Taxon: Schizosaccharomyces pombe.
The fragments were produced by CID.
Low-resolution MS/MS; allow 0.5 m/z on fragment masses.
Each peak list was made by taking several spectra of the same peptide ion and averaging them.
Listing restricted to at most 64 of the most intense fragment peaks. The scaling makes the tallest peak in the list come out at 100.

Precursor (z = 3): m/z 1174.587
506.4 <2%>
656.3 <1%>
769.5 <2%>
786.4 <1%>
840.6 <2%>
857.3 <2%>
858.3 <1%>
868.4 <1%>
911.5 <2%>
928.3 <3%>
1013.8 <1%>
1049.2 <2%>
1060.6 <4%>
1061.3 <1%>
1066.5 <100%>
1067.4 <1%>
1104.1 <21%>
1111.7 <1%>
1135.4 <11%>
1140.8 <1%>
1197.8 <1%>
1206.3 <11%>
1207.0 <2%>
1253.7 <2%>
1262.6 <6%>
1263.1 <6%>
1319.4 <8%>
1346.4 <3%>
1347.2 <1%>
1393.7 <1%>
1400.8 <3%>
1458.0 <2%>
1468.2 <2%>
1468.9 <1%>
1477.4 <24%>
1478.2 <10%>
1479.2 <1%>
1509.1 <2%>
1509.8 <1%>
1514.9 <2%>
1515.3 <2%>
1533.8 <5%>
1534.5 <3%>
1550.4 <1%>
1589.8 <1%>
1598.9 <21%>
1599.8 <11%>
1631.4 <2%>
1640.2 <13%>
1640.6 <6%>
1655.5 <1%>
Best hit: IVIPANNYLLAAPGLTATEEEYFTHATDFDPK (0.90)
Modified residues: none
Calculated mass: 3520.7402 Da
Share of listed intensity explained: 63%
Protein: Lanosterol 14-alpha demethylase erg11 (erg11, Q09736)
Protein positions: 371-402
Protein's organism: Schizosaccharomyces pombe
Identified fragments: y18-H2O²⁺ = 1049.2, y29³⁺ = 1066.5, y30³⁺ = 1104.1, y20²⁺ = 1135.4, y22²⁺ = 1206.3, b12 = 1253.7, y23²⁺ = 1262.6, y24²⁺ = 1319.4, y26²⁺ = 1458.0, b28²⁺ = 1509.1, y29²⁺ = 1598.9, b30²⁺ = 1640.2